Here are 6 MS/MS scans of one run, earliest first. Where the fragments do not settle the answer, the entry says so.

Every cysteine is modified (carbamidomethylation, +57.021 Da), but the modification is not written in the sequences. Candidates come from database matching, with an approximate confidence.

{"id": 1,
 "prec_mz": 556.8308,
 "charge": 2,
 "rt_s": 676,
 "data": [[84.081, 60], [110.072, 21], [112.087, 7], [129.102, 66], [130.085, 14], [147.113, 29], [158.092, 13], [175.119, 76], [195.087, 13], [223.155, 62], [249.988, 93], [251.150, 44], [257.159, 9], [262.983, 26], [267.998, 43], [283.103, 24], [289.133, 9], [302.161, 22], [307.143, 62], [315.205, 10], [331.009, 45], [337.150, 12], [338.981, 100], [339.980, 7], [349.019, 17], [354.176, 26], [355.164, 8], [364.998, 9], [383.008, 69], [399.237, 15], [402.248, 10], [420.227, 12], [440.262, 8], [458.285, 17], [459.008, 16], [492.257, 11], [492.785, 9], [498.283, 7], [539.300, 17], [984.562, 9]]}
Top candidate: KGPGRPTGSKK
How sure: 60%
Ion assignments:
y1-H2O 129.102
Imm-K-NH3 84.081
y1 147.113
y1-NH3 130.085
y10++ 492.785
y10 984.562
Imm-R-NH3 112.087

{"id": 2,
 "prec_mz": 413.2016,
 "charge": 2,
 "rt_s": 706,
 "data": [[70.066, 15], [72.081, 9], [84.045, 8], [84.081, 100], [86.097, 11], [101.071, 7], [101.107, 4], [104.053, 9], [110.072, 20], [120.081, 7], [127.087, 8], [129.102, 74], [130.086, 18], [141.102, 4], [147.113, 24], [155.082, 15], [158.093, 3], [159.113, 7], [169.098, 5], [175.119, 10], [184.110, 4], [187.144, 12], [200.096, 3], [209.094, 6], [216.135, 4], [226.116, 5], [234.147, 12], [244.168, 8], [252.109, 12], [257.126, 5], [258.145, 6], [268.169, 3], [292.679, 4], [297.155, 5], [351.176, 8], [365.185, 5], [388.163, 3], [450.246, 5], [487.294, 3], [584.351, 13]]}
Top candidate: KGSGMMSK
How sure: 90%
Modifications: none
Protein: Calretinin (Calb2, Q08331)
Protein positions: 53-60
Ion assignments:
Imm-K-NH3 84.081
y1-H2O 129.102
y1 147.113
y1-NH3 130.086
y2 234.147
Imm-M 104.053
y3 365.185
b2-NH3 169.098
y2-H2O 216.135
a1 101.107

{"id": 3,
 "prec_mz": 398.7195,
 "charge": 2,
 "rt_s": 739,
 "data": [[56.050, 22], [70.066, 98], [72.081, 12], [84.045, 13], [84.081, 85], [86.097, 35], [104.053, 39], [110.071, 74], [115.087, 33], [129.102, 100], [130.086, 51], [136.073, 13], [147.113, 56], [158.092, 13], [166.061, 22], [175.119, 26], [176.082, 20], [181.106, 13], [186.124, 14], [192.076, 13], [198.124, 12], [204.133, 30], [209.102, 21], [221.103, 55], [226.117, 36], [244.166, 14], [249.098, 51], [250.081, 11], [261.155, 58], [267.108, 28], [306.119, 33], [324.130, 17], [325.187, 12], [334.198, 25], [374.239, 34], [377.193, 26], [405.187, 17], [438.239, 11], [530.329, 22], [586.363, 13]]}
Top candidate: EHGVLGGK
How sure: 99%
Modifications: none
Protein: Putative hydrolase DDAH2 (Ddah2, Q99LD8)
Protein positions: 44-51
Ion assignments:
y1-H2O 129.102
Imm-K-NH3 84.081
Imm-H 110.071
y3 261.155
y1 147.113
y1-NH3 130.086
b2-H2O 249.098
Imm-L/I 86.097
y4 374.239
b3-H2O 306.119
y2 204.133
b2 267.108
y7++ 334.198
y6 530.329
b3 324.130
b4-H2O 405.187
y2-H2O 186.124
Imm-E-H2O 84.045
Imm-V 72.081

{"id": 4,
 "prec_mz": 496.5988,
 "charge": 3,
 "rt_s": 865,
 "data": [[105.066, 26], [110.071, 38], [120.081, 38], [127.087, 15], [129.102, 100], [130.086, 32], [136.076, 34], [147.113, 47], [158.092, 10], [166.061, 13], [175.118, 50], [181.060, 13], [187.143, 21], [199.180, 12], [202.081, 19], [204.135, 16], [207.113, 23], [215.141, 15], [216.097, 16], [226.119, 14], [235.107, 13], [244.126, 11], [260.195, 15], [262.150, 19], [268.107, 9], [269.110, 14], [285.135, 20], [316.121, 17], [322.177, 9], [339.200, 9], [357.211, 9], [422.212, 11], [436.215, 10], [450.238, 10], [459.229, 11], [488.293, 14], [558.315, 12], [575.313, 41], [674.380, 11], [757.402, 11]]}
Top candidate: SQDKLNQVSNNIK
How sure: 99%
Modifications: none
Protein: Very-long-chain 3-oxoacyl-CoA reductase (Hsd17b12, O70503)
Protein positions: 83-95
Ion assignments:
y1-H2O 129.102
y1 147.113
y5 575.313
y1-NH3 130.086
b2 216.097
y2 260.195
y6 674.380
y3-NH3 357.211

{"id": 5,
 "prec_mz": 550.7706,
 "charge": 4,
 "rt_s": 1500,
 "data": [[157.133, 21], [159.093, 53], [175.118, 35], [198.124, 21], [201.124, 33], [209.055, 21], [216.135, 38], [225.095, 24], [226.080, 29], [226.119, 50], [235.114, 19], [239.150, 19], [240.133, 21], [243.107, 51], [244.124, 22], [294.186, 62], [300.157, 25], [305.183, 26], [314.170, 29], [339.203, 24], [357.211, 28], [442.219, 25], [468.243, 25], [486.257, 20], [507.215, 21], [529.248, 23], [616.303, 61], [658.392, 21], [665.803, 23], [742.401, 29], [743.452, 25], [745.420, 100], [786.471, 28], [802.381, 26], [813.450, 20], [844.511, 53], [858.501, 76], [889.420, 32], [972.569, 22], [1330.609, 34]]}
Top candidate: NQIADLSKPGSAESWSSHSAK
How sure: 90%
Modifications: none
Protein: Lengsin (Lgsn, Q8CIX8)
Protein positions: 59-79
Ion assignments:
y6 616.303
Imm-W 159.093
b2 243.107
y13 1330.609
y2-NH3 201.124
y8 889.420
b2-NH3 226.080
y7 802.381
y3 305.183
b2-H2O 225.095
y13++ 665.803

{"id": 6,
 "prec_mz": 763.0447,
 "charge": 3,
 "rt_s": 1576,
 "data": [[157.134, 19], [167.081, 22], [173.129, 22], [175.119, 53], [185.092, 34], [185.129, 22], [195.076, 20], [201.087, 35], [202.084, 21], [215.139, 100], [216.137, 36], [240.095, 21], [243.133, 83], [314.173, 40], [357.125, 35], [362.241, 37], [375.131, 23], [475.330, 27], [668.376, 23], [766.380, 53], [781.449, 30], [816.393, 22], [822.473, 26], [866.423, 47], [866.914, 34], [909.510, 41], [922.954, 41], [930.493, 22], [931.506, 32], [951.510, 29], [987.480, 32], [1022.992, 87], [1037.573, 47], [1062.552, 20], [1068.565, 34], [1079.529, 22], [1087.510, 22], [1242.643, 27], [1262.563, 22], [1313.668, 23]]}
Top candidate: LEAELAEIRSETEQQQQER
How sure: 99%
Modifications: none
Ion assignments:
a2 215.139
y17++ 1022.992
b2 243.133
y1 175.119
y12++ 766.380
y14++ 866.423
y15++ 922.954
b3 314.173
int(EA) 201.087
y16++ 987.480
int(LA) 185.129
y18++ 1087.510
y10 1262.563
y6 816.393
int(LA-CO) 157.134

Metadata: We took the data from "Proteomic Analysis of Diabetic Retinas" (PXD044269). Organism: Mus musculus. Sample details: strain: C57BL/6J; material: retina; extract: global proteome (no glycan enrichment). Proteolysis: trypsin. Instrument = LTQ Orbitrap Velos; fragmentation = HCD.